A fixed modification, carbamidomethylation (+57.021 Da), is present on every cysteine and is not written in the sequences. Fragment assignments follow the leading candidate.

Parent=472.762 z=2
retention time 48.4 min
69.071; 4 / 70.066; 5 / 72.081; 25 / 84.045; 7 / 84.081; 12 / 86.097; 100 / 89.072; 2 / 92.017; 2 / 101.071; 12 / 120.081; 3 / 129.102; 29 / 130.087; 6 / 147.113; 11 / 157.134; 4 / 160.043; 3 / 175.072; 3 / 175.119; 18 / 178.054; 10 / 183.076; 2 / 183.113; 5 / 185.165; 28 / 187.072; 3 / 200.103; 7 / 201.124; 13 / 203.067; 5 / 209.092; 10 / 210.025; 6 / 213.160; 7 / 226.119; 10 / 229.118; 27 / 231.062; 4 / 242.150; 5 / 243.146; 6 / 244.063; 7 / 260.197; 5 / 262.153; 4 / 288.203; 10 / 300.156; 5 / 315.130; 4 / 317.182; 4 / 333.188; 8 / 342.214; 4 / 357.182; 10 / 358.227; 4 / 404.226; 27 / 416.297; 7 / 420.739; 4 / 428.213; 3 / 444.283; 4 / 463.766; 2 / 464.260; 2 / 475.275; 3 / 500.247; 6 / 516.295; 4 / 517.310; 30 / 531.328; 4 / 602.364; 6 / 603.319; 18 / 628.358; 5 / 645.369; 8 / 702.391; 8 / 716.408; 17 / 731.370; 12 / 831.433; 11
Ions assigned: 175.119 y1 +R | 262.153 y2 +S | 333.188 y3 +A | 404.226 y4 +A | 517.310 y5 +L | 645.369 y6 +Q | 716.408 y7 +A | 831.433 y8 +D | 229.118 b2 +ID | 300.156 b3 +A | 428.213 b4 +Q | 201.124 a2 | 187.072 internal DA | 200.103 internal AQ | 242.150 internal QL | 315.130 internal DAQ | 84.045 imm Q-17 | 86.097 imm L/I | 101.071 imm Q
Putative IDs: {"IDAQLAASR": 0.99}
Modifications: none
Elemental formula: C39H69N13O14
Share of listed intensity explained: 48%
Backbone bonds with an ion: 8 of 8
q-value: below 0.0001
Neutral mass: 943.509 Da
Order not shown by the fragments: none

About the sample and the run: Sampled organism(s): Pseudomonas aeruginosa PAO1. The study asks how Pseudomonas aeruginosa changes its proteome when it senses siderophores made by other microbes (xenosiderophores). PAO1 was grown under iron starvation with or without different xenosiderophores, and cell lysates were analysed by shotgun proteomics in biological triplicates. The sample: strain: PAO1; material: cell lysate; medium: iron-starvation medium. Protease used: trypsin. Instrument used: Q Exactive.